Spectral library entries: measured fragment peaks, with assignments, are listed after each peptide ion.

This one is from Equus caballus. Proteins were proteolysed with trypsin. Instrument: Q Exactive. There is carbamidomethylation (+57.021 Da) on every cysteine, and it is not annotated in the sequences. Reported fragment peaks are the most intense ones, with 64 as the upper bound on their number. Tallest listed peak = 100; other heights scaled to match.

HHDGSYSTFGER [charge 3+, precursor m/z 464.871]
101.072 : 4
102.056 : 6 = Imm-E
105.067 : 3
107.050 : 2
110.072 : 16 = Imm-H
112.088 : 2 = Imm-R-NH3
113.072 : 2
115.051 : 3
115.087 : 2
116.071 : 4
119.050 : 8
120.081 : 12 = Imm-F
129.103 : 7
136.076 : 100 = Imm-Y
157.061 : 3
158.093 : 3 = y1-NH3
171.077 : 2
175.119 : 14 = y1
185.056 : 3
187.072 : 2 = int. GE
195.580 : 2 = b3++
199.072 : 2
202.082 : 4
216.098 : 3
221.129 : 3
224.091 : 2 = b4++
231.124 : 6
253.094 : 2 = int. HD
255.146 : 2
258.099 : 4
265.119 : 5
272.172 : 14
275.125 : 11 = b2
293.114 : 3
299.140 : 2
326.148 : 2
327.130 : 2
328.152 : 2
335.141 : 2
343.174 : 2 = y3-H2O
344.157 : 2 = y3-NH3
361.027 : 2
361.184 : 11 = y3
372.142 : 2 = b3-H2O
379.137 : 2
397.148 : 2 = int. HDGS
405.723 : 2
409.231 : 9
447.174 : 2 = b4
454.158 : 2
458.245 : 4
491.226 : 2 = y4-NH3
508.253 : 9 = y4
513.762 : 3
516.196 : 7 = b5-H2O
522.765 : 2
534.207 : 4 = b5
537.326 : 5
604.298 : 2
609.300 : 5 = y5
660.311 : 4
696.332 : 5 = y6
700.390 : 7
915.481 : 3
P(correct): 99%